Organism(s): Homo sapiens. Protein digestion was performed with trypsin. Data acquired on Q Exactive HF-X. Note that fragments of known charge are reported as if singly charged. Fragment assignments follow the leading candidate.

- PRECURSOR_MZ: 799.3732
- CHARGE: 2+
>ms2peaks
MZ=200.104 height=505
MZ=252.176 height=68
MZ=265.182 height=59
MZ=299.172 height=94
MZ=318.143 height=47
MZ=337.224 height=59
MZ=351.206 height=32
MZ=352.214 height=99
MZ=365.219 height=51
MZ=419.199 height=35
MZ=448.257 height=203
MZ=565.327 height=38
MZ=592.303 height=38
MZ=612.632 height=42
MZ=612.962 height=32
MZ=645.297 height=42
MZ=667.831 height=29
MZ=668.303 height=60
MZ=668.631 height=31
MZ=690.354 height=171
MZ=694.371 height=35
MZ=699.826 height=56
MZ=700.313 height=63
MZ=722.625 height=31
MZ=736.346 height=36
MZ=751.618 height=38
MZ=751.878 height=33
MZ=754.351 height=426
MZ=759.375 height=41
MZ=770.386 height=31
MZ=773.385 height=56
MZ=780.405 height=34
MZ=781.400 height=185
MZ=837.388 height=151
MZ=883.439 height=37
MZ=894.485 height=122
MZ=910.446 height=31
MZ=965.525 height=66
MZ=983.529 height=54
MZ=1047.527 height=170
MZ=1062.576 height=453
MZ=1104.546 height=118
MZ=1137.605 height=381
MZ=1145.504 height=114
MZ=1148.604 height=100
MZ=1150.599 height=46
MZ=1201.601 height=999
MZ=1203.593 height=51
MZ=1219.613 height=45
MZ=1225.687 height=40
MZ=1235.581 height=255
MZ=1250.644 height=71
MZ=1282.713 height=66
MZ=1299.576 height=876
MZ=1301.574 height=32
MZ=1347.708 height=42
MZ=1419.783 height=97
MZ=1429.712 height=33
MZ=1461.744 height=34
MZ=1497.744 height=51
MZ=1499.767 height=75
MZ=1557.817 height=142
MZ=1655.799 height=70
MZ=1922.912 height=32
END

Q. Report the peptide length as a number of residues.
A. The peptide has 14 residues.

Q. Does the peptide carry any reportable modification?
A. Yes, it has phosphorylation on T8, oxidation on M11 and a heavy SILAC label on R14.

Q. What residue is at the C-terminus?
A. The residue is arginine (R).

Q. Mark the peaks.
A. {"y(2)": 252.176, "y(6)": 754.351, "y(9)": 1145.504, "y(11)": 1299.576, "y(12)++": 699.826, "b(2)": 200.104, "b(3)": 299.172, "y(6)-CH4SO": 690.354, "y(6)-H2O": 736.346, "y(7)-H3PO4": 837.388, "y(7)-H3PO4++": 419.199, "y(9)-H3PO4": 1047.527, "y(10)-H3PO4": 1104.546, "y(11)-H3PO4": 1201.601, "y(11)-CH4SO": 1235.581, "y(12)-CH4SO++": 667.831, "internal VPGP": 351.206, "internal PGPL": 365.219}

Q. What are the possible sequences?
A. AQVPGPLT(ph)PEM(ox)EAR(+6) (confident)

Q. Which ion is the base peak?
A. m/z 1201.601 is labelled y(11)-H3PO4, which refers to the last 11 residues (PGPLTPEMEAR), charge 1+ after loss of phosphoric acid.